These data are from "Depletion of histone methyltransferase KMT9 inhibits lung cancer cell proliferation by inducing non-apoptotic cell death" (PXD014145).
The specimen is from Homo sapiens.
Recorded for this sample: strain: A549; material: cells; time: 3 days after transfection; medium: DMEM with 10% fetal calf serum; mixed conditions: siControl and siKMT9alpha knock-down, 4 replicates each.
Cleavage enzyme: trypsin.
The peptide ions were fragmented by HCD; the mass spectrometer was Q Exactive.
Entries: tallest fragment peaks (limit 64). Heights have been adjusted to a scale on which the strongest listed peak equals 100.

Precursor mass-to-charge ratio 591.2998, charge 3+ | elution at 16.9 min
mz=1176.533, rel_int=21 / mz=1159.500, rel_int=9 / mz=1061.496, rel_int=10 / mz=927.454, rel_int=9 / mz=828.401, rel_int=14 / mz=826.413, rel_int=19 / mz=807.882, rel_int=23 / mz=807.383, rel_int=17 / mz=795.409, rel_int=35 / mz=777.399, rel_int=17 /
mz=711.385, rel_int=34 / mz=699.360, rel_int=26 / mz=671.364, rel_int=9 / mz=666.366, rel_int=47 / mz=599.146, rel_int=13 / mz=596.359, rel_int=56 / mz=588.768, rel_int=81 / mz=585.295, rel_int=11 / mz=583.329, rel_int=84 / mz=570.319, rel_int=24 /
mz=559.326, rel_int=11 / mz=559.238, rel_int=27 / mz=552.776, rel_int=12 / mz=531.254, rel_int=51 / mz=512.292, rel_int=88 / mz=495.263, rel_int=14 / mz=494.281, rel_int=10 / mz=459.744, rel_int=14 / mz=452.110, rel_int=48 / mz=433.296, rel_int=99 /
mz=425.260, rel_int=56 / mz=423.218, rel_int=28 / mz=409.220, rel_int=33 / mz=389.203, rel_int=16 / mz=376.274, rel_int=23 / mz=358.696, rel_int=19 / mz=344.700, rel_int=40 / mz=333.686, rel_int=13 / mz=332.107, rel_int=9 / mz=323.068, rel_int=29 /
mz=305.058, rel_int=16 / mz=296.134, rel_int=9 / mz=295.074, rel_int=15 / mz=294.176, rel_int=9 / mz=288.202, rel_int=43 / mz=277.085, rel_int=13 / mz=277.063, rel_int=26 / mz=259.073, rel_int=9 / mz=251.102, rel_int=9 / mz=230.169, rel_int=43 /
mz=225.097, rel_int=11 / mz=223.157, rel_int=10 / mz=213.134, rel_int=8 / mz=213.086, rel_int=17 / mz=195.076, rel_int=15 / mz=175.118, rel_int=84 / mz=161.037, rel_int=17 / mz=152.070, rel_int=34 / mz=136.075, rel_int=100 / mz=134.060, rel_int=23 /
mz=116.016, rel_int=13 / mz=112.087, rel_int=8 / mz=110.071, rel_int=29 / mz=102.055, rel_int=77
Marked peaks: 102.055 = E immonium, 112.087 = R-NH3 immonium, 136.075 = Y immonium, 230.169 = intact tag, 294.176 = b(3) 2+, 332.107 = internal TDD, 358.696 = b(4) 2+, 376.274 = y(1), 423.218 = b(5) 2+, 433.296 = y(2), 531.254 = b(7) 2+, 570.319 = b(3)-NH3, 585.295 = prec-H2O 3+, 588.768 = b(8) 2+, 596.359 = y(3), 699.360 = b(4)-NH3, 711.385 = y(4), 826.413 = y(5), 828.401 = b(5)-NH3, 927.454 = y(6), 1061.496 = b(7), 1159.500 = b(8)-NH3, 1176.533 = b(8)
Peptide call: (+229.16)-RSNEETDDYGK(+229.16)
Match confidence: very high
Molecular formula: C68[13C]8H120N18[15N]2O28; Precursor mass error: -0.8 ppm; Matched intensity: 43%; Cleavages seen: 8 of 10; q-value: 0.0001; Species: Homo sapiens; Observed mass: 1770.878 Da; Stretches of unproven order: R1-N3